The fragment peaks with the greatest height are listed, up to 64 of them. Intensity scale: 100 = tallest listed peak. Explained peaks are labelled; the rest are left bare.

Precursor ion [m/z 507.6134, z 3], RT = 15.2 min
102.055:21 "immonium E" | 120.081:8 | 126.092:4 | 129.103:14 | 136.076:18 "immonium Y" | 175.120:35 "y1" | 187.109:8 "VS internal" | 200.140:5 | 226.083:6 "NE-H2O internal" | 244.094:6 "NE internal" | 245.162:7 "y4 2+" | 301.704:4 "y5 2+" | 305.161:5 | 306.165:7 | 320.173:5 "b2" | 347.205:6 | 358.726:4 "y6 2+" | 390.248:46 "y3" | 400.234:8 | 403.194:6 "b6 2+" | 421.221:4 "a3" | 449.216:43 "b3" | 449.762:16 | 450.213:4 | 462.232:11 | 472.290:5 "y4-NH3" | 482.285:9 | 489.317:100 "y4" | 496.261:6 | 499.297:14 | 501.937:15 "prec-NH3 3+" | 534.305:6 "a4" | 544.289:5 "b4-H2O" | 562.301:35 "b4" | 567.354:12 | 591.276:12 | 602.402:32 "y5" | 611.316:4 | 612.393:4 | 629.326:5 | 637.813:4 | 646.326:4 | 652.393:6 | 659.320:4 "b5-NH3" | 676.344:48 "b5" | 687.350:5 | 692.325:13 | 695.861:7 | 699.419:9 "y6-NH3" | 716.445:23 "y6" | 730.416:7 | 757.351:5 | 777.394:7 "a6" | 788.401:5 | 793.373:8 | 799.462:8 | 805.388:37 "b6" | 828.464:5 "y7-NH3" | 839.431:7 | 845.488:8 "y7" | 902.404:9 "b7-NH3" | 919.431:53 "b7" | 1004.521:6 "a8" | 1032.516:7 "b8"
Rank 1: RYEINENIVSKR (low) / RYELNENIVSKR (low)
Neutral mass: 1519.818 Da
Looks chimeric with: KVEPLYTTEDATR [z=3] - y3 347.21, y4 462.23, b5 567.35, y5 591.28, y6 692.33, b6 730.42, y7 793.37

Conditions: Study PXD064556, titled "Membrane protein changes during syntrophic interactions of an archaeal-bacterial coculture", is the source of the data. The study's record names Nitratidesulfovibrio vulgaris str. Hildenborough and Methanococcus maripaludis S2. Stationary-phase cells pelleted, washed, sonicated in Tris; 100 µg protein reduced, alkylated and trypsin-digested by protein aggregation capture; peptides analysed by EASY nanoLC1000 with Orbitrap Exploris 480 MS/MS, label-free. Recorded for this sample: material: whole cells; medium: CCMA medium, anaerobic, 37 °C; time: stationary phase. Proteins were proteolysed with trypsin. Mass spectrometer Orbitrap Exploris 480, fragmentation HCD.